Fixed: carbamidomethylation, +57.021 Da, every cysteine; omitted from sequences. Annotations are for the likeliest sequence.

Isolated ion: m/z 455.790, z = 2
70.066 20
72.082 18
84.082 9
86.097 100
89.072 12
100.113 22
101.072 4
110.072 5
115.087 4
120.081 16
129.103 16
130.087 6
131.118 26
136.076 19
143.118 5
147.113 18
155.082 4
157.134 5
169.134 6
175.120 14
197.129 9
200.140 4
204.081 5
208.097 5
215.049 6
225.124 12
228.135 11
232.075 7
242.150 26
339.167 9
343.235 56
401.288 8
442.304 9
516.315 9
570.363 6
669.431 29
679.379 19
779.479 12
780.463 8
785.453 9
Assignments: {"147.11": "y1", "343.24": "y3", "442.30": "y4", "570.36": "y5", "669.43": "y6", "242.15": "b2", "129.10": "y1-18", "130.09": "y1-17", "780.46": "y7-17", "225.12": "b2-17", "169.13": "int. VP-28", "197.13": "int. VP", "200.14": "int. QV-28", "228.14": "int. QV", "70.07": "imm P", "72.08": "imm V", "84.08": "imm K-17", "86.10": "imm L/I", "101.07": "imm Q"}
Best hit: LQVQVPVK (99%)
Molecular formula: C42H75N11O11 | Calculated monoisotopic mass: 909.5648 Da | Matched intensity: 62% | Protein match: ATP phosphoribosyltransferase (SMACR_02770, A0A8S8ZZE3) | Species: Sordaria macrospora | Precursor neutral mass: 909.565 Da | Order not fixed by the main ion series: L1-Q2, P6-V7

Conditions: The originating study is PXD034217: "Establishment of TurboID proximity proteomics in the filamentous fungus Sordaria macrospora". Origin (species): Sordaria macrospora. Sample details: material: mycelium; medium: Sordaria Westergaard's medium with 50 nM biotin and 40 mg/L arginine; time: 4 days growth; treatment: biotin boost 10 µM, 30 min; extract: biotin affinity purification (Strep-Tactin). Enzyme used for proteolysis: trypsin. Data acquired on Q Exactive HF. Peaks come from MaxQuant's processed lists, in which most multiply charged fragments are given as 1+.